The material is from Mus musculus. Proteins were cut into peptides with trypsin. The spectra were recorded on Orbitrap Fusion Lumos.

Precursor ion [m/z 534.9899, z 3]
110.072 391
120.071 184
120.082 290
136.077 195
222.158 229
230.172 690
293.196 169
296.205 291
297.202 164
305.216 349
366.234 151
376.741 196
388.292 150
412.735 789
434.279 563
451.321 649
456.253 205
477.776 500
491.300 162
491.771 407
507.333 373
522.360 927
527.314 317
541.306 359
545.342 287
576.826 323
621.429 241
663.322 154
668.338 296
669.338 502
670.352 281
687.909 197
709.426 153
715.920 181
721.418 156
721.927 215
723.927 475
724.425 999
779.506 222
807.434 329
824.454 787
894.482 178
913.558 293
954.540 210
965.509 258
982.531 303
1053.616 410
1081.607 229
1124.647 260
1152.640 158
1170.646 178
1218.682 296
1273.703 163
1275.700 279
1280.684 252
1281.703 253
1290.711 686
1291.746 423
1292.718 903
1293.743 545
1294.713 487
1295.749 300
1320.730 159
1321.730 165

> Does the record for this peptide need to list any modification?
Yes, report a TMTpro tag on the N-terminus and a TMTpro tag on K9.

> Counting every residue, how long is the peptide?
It has 9 residues.

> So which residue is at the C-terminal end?
K (lysine).

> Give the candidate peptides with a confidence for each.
{"[TMTpro]-RTFDSAVAK[TMTpro]": "99%"}

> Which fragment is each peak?
imm F = 120.082, cleaved tag = 305.216, b4(2+) = 412.735, y1 = 451.321, b5(2+) = 456.253, b6(2+) = 491.771, y2 = 522.360, b7(2+) = 541.306, b2-17 = 545.342, b8(2+) = 576.826, y3 = 621.429, b3 = 709.426, y5 = 779.506, b4-17 = 807.434, b4 = 824.454, b5-17 = 894.482, a6 = 954.540, b6-17 = 965.509, b6 = 982.531, b7 = 1081.607, y8-18 = 1124.647, b8 = 1152.640

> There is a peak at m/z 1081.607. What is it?
The signal at m/z 1081.607 is annotated b7: the first 7 residues (RTFDSAV), charge 1+.

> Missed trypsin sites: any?
It contains 1, located after R1.

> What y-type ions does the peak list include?
y1, y2, y3 and y5.

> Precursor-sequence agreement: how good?
Calculation gives m/z 534.9868, hence an error of +5.8 ppm.